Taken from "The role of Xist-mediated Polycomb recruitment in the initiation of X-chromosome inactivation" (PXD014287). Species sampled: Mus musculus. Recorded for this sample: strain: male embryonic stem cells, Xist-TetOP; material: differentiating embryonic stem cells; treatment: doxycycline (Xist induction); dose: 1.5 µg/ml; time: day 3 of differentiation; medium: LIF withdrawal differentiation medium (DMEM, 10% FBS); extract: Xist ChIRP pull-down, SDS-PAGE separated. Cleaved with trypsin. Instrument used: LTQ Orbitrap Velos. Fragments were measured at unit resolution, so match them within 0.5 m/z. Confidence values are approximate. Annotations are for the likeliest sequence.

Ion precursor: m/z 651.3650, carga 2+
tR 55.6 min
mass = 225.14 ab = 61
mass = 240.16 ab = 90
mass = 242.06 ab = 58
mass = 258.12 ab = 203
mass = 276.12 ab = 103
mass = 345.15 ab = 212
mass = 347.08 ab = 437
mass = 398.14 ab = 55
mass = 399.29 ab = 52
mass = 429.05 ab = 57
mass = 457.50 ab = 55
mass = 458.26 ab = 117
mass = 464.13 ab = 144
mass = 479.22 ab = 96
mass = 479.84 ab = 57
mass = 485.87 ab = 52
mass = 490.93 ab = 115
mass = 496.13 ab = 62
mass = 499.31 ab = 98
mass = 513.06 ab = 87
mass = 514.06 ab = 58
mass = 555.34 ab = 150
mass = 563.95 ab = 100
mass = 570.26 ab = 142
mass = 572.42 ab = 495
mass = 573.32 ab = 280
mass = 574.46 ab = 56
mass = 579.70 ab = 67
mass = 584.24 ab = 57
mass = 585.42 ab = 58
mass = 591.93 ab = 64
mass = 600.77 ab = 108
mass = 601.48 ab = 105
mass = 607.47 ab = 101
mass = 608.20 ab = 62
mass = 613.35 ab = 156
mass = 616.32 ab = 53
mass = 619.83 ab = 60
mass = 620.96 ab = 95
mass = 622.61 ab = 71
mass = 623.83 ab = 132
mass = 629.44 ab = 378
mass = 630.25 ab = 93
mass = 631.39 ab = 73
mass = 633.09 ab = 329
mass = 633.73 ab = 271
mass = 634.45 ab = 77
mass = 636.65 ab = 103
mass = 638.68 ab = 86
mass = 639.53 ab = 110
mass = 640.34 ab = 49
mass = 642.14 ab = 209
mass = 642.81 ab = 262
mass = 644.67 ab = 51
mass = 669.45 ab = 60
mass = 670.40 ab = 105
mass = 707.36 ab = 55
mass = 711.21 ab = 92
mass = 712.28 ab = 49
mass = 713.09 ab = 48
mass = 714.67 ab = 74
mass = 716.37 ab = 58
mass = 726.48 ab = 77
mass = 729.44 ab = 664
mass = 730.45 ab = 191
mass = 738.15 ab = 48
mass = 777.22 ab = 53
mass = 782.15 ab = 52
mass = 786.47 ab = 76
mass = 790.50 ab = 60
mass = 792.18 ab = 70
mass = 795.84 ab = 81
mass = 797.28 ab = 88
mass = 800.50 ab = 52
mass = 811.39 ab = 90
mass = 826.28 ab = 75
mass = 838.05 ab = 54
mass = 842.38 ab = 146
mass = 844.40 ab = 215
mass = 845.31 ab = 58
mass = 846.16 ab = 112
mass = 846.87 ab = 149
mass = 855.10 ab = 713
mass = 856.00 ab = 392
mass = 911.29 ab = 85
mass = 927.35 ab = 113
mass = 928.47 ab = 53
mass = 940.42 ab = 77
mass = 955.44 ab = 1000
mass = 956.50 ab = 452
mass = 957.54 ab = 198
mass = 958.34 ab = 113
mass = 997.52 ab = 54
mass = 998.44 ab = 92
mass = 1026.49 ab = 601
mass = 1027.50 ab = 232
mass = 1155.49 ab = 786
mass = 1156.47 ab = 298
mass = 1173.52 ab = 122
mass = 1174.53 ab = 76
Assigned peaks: y2-H2O at 258.12, y2 at 276.12, b3 at 345.15, y3 at 347.08, b4 at 458.26, y8++ at 479.22, y9++ at 572.42, y5 or b5 at 573.32, y10++ at 600.77, y6 at 729.44, y6 isotope at 730.45, b7 at 842.38, y7 at 844.40, y7 isotope at 845.31, y8-NH3 at 940.42, b8 at 955.44, b8 isotope at 956.50, y8 at 957.54, y8 isotope at 958.34, b9 at 1026.49, b9 isotope at 1027.50, b10 at 1155.49, b10 isotope at 1156.47
Best candidate: TGWLDRLIAEK (prob. 0.99)
Chemical formula: C59H96N16O17
Protein: Acetyl-CoA carboxylase 1 (Acaca, Q5SWU9)
Location: 609-619
Protein's organism: Mus musculus
Precursor neutral mass: 1300.715 Da
Peptide ends: one end was not made by the enzyme
Residues whose order the peaks leave open: R6-L7